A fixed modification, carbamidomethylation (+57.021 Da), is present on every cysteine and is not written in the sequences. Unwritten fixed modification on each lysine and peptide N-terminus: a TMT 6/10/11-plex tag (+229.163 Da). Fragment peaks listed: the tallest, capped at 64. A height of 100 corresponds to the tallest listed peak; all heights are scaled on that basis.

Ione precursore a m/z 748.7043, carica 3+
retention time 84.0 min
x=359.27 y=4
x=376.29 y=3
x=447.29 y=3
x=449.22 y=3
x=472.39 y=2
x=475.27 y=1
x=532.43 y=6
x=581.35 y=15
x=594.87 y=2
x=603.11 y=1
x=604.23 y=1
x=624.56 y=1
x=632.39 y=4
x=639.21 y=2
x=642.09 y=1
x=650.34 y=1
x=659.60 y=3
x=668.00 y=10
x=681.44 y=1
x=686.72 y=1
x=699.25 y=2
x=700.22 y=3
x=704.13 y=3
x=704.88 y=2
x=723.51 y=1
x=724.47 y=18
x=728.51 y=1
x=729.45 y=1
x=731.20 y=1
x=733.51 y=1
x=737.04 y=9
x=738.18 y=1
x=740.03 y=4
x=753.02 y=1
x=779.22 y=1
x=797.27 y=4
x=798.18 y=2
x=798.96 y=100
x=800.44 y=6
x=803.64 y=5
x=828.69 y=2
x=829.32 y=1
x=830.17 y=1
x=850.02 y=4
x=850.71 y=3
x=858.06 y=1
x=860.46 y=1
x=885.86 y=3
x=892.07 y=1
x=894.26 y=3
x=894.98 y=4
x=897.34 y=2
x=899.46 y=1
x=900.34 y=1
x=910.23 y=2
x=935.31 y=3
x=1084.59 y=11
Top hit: DFLSNEASLGAIGTS[+79.9663]LPSR [leaning]
Neutral mass: 2243.091 Da
Peak labels: {"y_3": 359.27, "y_7": 797.27, "b_6": 935.31, "b_10 2+": 632.39, "b_11 2+": 668.00, "b_12 2+": 724.47, "y_7 iso1": 798.18}

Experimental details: Derived from Homo sapiens. The peptides result from digestion with trypsin. For these measurements the instrument was Orbitrap Fusion Lumos and fragmentation was done by CID. MS2 resolution: low (0.5 m/z tolerance).